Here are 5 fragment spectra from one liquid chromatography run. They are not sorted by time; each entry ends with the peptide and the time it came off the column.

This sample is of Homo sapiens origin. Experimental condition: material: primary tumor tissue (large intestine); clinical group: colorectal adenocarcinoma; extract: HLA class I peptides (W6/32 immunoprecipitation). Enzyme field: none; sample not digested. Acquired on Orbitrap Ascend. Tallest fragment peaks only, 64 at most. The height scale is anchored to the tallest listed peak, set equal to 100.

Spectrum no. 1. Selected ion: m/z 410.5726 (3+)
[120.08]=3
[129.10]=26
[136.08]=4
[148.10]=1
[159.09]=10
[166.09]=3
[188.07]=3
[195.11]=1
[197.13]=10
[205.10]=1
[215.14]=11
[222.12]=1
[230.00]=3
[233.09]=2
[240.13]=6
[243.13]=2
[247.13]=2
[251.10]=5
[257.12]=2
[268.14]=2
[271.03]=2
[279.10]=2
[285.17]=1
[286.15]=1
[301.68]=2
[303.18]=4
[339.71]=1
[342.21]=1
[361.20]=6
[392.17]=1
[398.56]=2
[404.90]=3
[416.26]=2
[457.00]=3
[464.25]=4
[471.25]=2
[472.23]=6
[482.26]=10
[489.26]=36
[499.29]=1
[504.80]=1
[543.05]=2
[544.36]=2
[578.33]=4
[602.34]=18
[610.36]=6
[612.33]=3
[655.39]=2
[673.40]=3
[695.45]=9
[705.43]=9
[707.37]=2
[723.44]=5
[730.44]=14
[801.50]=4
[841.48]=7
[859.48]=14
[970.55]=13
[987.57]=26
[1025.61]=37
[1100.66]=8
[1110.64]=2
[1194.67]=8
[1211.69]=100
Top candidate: ELKEKIQRW
Confidence in the match: 99%
Annotated peaks:
159.09,Imm-W
205.10,y1
215.14,a2
243.13,b2
285.17,QR internal
301.68,y4(2+)
361.20,y2
471.25,y3-18
472.23,y3-17
482.26,b4-18
489.26,y3
499.29,EKIQ internal
504.80,b8-17(2+)
602.34,y4
610.36,b5-18
723.44,b6-18
730.44,y5
859.48,y6
970.55,y7-17
987.57,y7
1025.61,b8
1100.66,y8
tR = 43.7 min

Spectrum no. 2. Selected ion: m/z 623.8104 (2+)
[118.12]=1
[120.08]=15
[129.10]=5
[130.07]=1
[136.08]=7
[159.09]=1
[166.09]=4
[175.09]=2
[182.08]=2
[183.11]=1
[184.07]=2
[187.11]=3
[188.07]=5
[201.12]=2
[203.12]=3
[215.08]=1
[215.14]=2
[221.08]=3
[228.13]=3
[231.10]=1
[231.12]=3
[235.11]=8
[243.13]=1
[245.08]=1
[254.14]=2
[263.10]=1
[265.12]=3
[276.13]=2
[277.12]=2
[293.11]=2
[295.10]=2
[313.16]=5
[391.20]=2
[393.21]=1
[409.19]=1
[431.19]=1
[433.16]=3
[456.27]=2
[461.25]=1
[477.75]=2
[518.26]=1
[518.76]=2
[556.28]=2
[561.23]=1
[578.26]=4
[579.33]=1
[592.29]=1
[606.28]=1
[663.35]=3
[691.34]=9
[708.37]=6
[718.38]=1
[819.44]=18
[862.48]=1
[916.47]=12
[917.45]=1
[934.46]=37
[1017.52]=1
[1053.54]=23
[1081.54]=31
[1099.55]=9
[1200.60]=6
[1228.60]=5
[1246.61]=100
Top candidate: YEREIKDFF
Confidence in the match: 99%
Annotated peaks:
120.08,Imm-F
136.08,Imm-Y
166.09,y1
265.12,a2
293.11,b2
313.16,y2
391.20,y6-17(2+)
477.75,y7(2+)
556.28,y4
561.23,b4-17
578.26,b4
663.35,a5
691.34,b5
819.44,b6
934.46,b7
1053.54,a8
1081.54,b8
1246.61,p
tR = 79.4 min

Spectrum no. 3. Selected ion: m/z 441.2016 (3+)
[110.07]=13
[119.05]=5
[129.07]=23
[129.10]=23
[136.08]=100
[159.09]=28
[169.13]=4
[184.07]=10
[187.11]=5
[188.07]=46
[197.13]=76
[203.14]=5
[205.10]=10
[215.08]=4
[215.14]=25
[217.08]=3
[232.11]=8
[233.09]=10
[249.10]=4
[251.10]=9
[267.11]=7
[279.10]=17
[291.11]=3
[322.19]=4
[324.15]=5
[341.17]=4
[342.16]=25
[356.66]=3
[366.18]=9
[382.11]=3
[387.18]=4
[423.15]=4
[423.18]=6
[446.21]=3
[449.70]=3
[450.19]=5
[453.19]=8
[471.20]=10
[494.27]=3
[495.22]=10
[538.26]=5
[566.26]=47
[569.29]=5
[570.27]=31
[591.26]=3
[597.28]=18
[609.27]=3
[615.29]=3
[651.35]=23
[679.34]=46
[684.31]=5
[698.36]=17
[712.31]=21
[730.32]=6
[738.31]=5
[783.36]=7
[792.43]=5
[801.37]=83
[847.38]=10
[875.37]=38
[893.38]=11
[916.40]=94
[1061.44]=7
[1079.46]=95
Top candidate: EIYDCKVEHW
Confidence in the match: 99%
Annotated peaks:
110.07,Imm-H
136.08,Imm-Y
159.09,Imm-W
205.10,y1
215.14,a2
232.11,CK internal
249.10,EH-18 internal
251.10,YD-28 internal
267.11,EH internal
279.10,YD internal
324.15,y2-18
341.17,y5-17(2+)
342.16,y2
366.18,VEH internal
382.11,YDC internal
446.21,DCKV internal
449.70,y7-18(2+)
450.19,y7-17(2+)
453.19,y3-18
471.20,y3
494.27,KVEH internal
570.27,y4
698.36,y5
783.36,y6-18
801.37,y6
916.40,y7
1079.46,y8
tR = 70.1 min

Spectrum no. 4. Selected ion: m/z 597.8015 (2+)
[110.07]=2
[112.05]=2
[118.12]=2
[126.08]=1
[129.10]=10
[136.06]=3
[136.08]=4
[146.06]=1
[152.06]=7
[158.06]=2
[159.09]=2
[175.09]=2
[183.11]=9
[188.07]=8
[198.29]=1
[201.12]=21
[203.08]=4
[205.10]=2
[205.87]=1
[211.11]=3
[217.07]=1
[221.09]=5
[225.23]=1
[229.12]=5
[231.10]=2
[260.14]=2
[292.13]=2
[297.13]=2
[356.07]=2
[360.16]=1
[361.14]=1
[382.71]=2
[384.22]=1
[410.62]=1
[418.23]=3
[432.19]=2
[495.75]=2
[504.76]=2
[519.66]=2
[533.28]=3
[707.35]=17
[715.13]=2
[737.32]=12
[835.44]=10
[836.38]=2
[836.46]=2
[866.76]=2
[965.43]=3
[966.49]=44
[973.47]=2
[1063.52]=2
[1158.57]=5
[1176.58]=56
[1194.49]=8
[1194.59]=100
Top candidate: EVMKTRTGSW
Confidence in the match: 99%
Annotated peaks:
159.09,Imm-W
201.12,a2
205.10,y1
211.11,b2-18
229.12,b2
292.13,y2
360.16,b3
418.23,y7(2+)
432.19,y4-18
495.75,b9(2+)
533.28,y9(2+)
707.35,y6
835.44,y7
966.49,y8
973.47,b9-17
1194.59,p
tR = 39.4 min

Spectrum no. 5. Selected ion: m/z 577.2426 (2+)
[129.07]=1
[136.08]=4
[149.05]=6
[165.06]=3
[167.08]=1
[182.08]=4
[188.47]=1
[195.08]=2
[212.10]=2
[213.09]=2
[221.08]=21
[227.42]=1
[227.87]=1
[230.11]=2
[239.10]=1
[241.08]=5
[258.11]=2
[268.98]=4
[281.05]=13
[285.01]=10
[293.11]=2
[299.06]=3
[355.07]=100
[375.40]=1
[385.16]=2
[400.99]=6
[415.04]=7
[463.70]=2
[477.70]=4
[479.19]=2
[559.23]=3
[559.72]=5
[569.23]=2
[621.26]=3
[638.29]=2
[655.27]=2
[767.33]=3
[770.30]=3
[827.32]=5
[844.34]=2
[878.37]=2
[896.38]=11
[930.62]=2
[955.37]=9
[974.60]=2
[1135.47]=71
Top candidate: QEEERDGQY
Confidence in the match: 99%
Annotated peaks:
136.08,Imm-Y
182.08,y1
230.11,a2
241.08,b2-17
258.11,b2
293.11,y2-17
385.16,b6-18(2+)
477.70,b8-18(2+)
621.26,y5-17
638.29,y5
655.27,b5-17
767.33,y6
770.30,b6-17
827.32,b7-17
844.34,b7
878.37,y7-18
896.38,y7
955.37,b8-17
tR = 16.7 min